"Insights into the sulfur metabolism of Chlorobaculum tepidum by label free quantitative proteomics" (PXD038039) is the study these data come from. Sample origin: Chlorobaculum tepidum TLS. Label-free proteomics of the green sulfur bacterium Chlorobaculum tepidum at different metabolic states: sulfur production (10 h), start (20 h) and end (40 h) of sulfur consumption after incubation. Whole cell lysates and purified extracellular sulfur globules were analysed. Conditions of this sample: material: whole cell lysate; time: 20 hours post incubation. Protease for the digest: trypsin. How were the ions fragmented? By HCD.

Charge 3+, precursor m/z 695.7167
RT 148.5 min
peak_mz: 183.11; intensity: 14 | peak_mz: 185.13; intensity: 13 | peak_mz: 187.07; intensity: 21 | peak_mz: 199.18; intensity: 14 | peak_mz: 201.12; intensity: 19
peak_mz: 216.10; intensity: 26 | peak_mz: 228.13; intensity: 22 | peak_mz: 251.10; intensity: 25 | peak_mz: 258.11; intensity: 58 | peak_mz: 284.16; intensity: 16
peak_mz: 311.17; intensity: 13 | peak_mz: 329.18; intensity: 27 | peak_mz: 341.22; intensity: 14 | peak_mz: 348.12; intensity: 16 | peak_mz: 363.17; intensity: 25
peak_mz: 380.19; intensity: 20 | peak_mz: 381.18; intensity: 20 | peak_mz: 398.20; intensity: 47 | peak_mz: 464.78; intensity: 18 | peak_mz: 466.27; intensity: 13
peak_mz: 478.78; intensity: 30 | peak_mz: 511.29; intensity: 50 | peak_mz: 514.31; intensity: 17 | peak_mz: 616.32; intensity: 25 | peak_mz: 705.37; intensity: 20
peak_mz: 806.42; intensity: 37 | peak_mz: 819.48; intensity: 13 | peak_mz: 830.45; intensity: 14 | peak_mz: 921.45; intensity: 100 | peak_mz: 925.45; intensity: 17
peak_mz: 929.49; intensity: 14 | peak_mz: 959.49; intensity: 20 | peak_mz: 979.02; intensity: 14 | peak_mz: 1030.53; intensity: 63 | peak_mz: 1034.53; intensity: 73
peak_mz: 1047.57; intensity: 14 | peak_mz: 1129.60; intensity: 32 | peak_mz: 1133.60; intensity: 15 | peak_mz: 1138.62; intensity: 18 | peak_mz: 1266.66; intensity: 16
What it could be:
1. KVNNLHLHVAETLTGPWR: fairly confident
Chemical formula: C94H149N29O25; Mass error: +0.2 ppm; Organism: Chlorobaculum tepidum; Precursor neutral mass: 2084.128 Da; Residues the ladder does not order: N3-L7, T12-L13, T14-R18
Fragment matches:
peak_mz: 183.11; intensity: 14; id: ? | peak_mz: 185.13; intensity: 13; id: ? | peak_mz: 187.07; intensity: 21; id: ? | peak_mz: 199.18; intensity: 14; id: ? | peak_mz: 201.12; intensity: 19; id: ?
peak_mz: 216.10; intensity: 26; id: ? | peak_mz: 228.13; intensity: 22; id: ? | peak_mz: 251.10; intensity: 25; id: ? | peak_mz: 258.11; intensity: 58; id: ? | peak_mz: 284.16; intensity: 16; id: ?
peak_mz: 311.17; intensity: 13; id: ? | peak_mz: 329.18; intensity: 27; id: ? | peak_mz: 341.22; intensity: 14; id: ? | peak_mz: 348.12; intensity: 16; id: ? | peak_mz: 363.17; intensity: 25; id: ?
peak_mz: 380.19; intensity: 20; id: ? | peak_mz: 381.18; intensity: 20; id: ? | peak_mz: 398.20; intensity: 47; id: ? | peak_mz: 464.78; intensity: 18; id: ? | peak_mz: 466.27; intensity: 13; id: ?
peak_mz: 478.78; intensity: 30; id: b8++ | peak_mz: 511.29; intensity: 50; id: ? | peak_mz: 514.31; intensity: 17; id: ? | peak_mz: 616.32; intensity: 25; id: y5 | peak_mz: 705.37; intensity: 20; id: ?
peak_mz: 806.42; intensity: 37; id: ? | peak_mz: 819.48; intensity: 13; id: b7 | peak_mz: 830.45; intensity: 14; id: y7 | peak_mz: 921.45; intensity: 100; id: ? | peak_mz: 925.45; intensity: 17; id: ?
peak_mz: 929.49; intensity: 14; id: y16++ | peak_mz: 959.49; intensity: 20; id: y8 | peak_mz: 979.02; intensity: 14; id: y17++ | peak_mz: 1030.53; intensity: 63; id: y9 | peak_mz: 1034.53; intensity: 73; id: ?
peak_mz: 1047.57; intensity: 14; id: ? | peak_mz: 1129.60; intensity: 32; id: y10 | peak_mz: 1133.60; intensity: 15; id: ? | peak_mz: 1138.62; intensity: 18; id: ? | peak_mz: 1266.66; intensity: 16; id: y11